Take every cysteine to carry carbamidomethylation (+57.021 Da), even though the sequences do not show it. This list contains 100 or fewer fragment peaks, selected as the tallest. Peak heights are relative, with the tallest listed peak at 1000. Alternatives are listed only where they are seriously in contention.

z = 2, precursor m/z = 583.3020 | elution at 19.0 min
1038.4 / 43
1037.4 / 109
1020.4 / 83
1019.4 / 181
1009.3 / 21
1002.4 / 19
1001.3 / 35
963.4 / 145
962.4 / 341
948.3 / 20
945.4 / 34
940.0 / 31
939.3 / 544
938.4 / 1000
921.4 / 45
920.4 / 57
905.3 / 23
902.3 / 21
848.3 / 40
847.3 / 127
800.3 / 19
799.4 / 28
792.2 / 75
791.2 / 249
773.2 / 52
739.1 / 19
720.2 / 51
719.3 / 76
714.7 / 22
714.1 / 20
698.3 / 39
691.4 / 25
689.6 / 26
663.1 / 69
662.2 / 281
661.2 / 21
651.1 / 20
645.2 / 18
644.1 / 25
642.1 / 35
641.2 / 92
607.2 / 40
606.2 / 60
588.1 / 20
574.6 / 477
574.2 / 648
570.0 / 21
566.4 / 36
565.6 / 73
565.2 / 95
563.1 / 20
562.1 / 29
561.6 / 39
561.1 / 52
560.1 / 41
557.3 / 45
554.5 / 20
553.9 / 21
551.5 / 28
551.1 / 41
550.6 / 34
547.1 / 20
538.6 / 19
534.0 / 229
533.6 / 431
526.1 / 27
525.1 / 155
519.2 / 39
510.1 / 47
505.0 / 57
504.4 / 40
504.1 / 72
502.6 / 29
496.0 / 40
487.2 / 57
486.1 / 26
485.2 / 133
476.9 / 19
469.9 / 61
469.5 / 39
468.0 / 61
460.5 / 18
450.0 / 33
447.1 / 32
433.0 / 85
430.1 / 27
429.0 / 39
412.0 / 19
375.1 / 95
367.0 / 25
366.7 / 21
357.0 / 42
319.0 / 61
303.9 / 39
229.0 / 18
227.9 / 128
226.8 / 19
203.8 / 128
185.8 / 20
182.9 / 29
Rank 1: VKFEHGTGYK
Match confidence: 0.99
Mods: none
Chemical formula: C54H80N14O15
Error: -2.8 ppm
Intensity explained: 54%
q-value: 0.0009
Measured neutral mass: 1164.589 Da
Residues whose order the peaks leave open: G8-Y9
Assignments:
938.4 y8
574.2 parent-H2O^2+
939.3 y8 13C
533.6 y9^2+
662.2 y6
791.2 y7
1019.4 b9
525.1 y5
227.9 b2
375.1 b3
641.2 b5
1020.4 b9 13C
792.2 y7 13C
504.1 b4
663.1 y6 13C
468.0 y4
487.2 b4-NH3
920.4 y8-H2O
773.2 y7-H2O
357.0 b3-H2O
698.3 b6
642.1 b5 13C
1001.3 b9-H2O
799.4 b7
526.1 y5 13C
644.1 y6-H2O
367.0 y3
800.3 b7 13C

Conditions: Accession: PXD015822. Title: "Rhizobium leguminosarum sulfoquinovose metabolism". Species sampled: Rhizobium cf. leguminosarum. Conditions of this sample: material: whole cell lysate; treatment: sulfoquinovose. The proteins had been digested by trypsin. Peptides were fragmented with CID and the spectra were recorded on LTQ Orbitrap Elite. Fragment masses are of low resolution, good to about 0.5 m/z.